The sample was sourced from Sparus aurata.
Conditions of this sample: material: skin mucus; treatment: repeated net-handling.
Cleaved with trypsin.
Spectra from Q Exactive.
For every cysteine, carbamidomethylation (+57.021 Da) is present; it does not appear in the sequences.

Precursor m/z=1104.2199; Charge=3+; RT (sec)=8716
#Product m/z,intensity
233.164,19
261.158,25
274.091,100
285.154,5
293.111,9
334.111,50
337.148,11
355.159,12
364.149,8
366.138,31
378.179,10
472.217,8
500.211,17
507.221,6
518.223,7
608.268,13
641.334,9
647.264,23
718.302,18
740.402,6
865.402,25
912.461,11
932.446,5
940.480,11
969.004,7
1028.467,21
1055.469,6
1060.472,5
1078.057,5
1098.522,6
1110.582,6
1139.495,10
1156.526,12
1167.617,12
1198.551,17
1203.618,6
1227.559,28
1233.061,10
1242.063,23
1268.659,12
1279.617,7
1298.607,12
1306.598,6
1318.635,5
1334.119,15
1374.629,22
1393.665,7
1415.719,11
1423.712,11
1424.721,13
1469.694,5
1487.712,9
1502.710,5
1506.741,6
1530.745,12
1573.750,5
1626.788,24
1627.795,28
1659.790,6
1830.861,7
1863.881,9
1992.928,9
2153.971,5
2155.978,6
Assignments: 378.18 -> y3 +CAK, 507.22 -> y4 +E, 608.27 -> y5 +T, 865.40 -> y8 +GTV, 1028.47 -> y9 +Y, 1156.53 -> y10 +Q, 1227.56 -> y11 +A, 1374.63 -> y12 +F, 1487.71 -> y13 +L, 261.16 -> b2 +IF, 912.46 -> b17++, 969.00 -> b18++ +L, 1078.06 -> b20++ +FA, 1139.50 -> y10-NH3, 1469.69 -> y13-H2O, 1573.75 -> b29-H2O++, 233.16 -> a2, 285.15 -> IGN internal
Interpretation: IFIGNLSQHAGKEEVEALFAQYGTVTECAK
P(correct): 90%
Formula: C147H228N38O47S
Monoisotopic mass: 3309.6340 Da
Mass error: +1.2 ppm
Explained intensity: 27%
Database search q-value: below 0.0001
Protein: RNA binding motif protein 4.3 (LOC115589474, A0A671XUQ8)
Location: 4-33
Observed mass: 3309.638 Da